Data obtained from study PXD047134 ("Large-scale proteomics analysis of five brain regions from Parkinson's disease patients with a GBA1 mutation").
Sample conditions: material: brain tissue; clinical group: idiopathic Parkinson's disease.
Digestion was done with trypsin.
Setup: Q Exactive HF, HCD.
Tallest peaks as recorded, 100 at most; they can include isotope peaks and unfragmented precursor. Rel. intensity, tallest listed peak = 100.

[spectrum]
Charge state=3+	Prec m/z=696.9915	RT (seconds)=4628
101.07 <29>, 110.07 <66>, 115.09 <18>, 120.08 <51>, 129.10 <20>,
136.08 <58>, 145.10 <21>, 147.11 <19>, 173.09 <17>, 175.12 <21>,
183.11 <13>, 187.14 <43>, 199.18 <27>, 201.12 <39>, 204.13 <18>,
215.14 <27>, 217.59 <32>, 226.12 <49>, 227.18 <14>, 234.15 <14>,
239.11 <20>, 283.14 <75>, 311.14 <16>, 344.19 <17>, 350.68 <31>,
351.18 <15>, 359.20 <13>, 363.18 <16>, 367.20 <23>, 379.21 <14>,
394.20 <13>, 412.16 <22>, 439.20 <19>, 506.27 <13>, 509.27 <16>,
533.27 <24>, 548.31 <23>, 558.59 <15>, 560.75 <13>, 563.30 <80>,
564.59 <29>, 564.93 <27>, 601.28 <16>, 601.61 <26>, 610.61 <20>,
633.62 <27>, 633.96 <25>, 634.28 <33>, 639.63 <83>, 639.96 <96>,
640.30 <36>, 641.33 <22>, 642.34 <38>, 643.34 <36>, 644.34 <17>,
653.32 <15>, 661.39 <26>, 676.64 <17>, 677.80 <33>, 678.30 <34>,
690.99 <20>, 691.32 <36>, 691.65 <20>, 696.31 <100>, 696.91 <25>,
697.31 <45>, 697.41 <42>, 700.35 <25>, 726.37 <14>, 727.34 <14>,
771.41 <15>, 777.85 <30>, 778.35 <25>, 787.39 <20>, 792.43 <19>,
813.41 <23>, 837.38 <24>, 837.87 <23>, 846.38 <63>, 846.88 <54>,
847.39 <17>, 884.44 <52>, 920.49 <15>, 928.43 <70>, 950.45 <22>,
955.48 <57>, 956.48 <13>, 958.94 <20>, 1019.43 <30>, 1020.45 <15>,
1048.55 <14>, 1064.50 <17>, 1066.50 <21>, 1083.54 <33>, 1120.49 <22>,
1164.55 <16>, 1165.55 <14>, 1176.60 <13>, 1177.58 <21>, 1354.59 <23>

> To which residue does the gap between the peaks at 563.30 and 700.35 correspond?
The gap equals 137.05 and corresponds to histidine (H), which has a residue mass of 137.06.

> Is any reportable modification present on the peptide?
No.

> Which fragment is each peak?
{"175.12": "y1 +R", "359.20": "y3 +SP", "506.27": "y4 +F", "563.30": "y5 +G", "700.35": "y6 +H", "350.68": "y6++", "787.39": "y7 +S", "394.20": "y7++", "1019.43": "y9 +CE", "1120.49": "y10 +T", "560.75": "y10++", "634.28": "y11++ +F", "1354.59": "y12 +S", "677.80": "y12++", "727.34": "y13++ +V", "777.85": "y14++ +T", "846.38": "y15++ +H", "958.94": "y17++ +PQ", "639.63": "y17+++", "173.09": "b2 +AT", "837.38": "y15-H2O++", "837.87": "y15-NH3++", "145.10": "a2", "690.99": "parent-H2O+++", "691.32": "parent-NH3+++", "363.18": "int(PQH)", "101.07": "imm. Q", "110.07": "imm. H", "120.08": "imm. F", "351.18": "y6++ isotope", "639.96": "y17+++ isotope", "640.30": "y17+++ 2nd isotope", "678.30": "y12++ isotope", "691.65": "parent-NH3+++ isotope", "778.35": "y14++ isotope", "846.88": "y15++ isotope", "847.39": "y15++ 2nd isotope"}

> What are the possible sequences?
ATPQHTVSFTCESHGFSPR [99%]